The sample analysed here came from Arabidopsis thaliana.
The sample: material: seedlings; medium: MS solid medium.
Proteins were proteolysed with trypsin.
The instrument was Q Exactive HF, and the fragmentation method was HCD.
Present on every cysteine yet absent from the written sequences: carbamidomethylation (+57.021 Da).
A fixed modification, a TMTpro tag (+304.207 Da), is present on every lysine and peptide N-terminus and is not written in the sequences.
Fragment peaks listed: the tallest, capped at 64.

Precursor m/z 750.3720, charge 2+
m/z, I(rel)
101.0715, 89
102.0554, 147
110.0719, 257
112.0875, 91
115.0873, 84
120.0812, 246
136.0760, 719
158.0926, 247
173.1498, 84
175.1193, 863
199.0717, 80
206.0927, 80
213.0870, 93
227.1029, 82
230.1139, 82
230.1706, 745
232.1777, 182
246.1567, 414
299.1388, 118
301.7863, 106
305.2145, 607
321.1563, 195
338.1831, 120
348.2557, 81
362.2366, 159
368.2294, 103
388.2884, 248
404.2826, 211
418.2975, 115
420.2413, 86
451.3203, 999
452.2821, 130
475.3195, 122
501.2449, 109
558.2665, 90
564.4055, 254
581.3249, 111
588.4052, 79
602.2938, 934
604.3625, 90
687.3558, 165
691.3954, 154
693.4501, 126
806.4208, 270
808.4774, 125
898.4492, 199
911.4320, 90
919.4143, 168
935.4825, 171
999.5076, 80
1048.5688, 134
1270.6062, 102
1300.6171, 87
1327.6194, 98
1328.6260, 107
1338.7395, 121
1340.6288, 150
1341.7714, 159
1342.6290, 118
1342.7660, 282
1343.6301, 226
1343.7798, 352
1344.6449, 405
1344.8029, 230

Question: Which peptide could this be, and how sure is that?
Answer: FETTDTYYR, probability 99%

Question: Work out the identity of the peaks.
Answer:
602.2938 y4
175.1193 y1
136.0760 Imm-Y
305.2145 whole tag
158.0926 y1-NH3
120.0812 Imm-F
898.4492 b5
321.1563 y2-NH3
919.4143 y7
102.0554 Imm-E
452.2821 b1
338.1831 y2
581.3249 b2
501.2449 y3
112.0875 Imm-R-NH3
999.5076 b6
Apparently also in the isolation window: GITDDELK, charge 2, m/z 749.93; its peaks: y1 451.3203, b2 475.3195, y2 564.4055, b4 691.3954, y3 693.4501, b5 806.4208, y4 808.4774